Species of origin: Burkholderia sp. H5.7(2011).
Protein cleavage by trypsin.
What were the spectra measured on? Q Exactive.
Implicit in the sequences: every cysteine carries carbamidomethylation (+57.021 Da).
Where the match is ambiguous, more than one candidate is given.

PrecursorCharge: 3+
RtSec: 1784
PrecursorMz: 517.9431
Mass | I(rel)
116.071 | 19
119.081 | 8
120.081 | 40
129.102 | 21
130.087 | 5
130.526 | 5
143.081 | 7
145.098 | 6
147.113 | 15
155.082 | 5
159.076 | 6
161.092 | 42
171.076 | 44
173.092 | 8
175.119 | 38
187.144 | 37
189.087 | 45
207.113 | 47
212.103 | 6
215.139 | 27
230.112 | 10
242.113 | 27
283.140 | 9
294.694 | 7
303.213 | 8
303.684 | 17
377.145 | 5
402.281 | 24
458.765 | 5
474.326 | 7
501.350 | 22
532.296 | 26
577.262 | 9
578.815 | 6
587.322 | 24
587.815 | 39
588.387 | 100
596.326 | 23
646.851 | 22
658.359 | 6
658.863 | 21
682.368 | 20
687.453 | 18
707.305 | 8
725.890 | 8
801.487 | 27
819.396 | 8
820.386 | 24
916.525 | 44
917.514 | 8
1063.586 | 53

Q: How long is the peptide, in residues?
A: 14 residues in total.

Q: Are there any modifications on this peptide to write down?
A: No, there is none to report.

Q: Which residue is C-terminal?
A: Residue: arginine (R).

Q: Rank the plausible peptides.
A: TSATQFDNVSVVKR
Confidence: 99%

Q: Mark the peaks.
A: 175.119 y(1)+, 303.213 y(2)+, 402.281 y(3)+, 501.350 y(4)+, 588.387 y(5)+, 294.694 y(5)++, 687.453 y(6)+, 801.487 y(7)+, 916.525 y(8)+, 458.765 y(8)++, 1063.586 y(9)+, 532.296 y(9)++, 596.326 y(10)++, 646.851 y(11)++, 682.368 y(12)++, 725.890 y(13)++, 189.087 b(2)+, 587.322 y(10)-H2O++, 587.815 y(10)-NH3++, 171.076 b(2)-H2O+, 242.113 b(3)-H2O+, 161.092 a(2)+, 145.098 internal AT-CO, 155.082 internal AT-H2O, 159.076 internal SA, 173.092 internal AT, 212.103 internal TQ-H2O, 230.112 internal TQ, 377.145 internal FDN, 120.081 imm F

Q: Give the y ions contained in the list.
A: y1, y2, y3, y4, y5, y6, y7, y8, y9, y10, y11, y12 and y13.

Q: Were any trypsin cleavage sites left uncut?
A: The count is 1, after K13.

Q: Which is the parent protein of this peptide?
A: Pyrimidine/purine nucleoside phosphorylase (ppnP, A0A081VA81, Burkholderia cepacia), residues 2 to 15; it is shared, with other genes numbering 1.

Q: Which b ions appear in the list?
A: b2.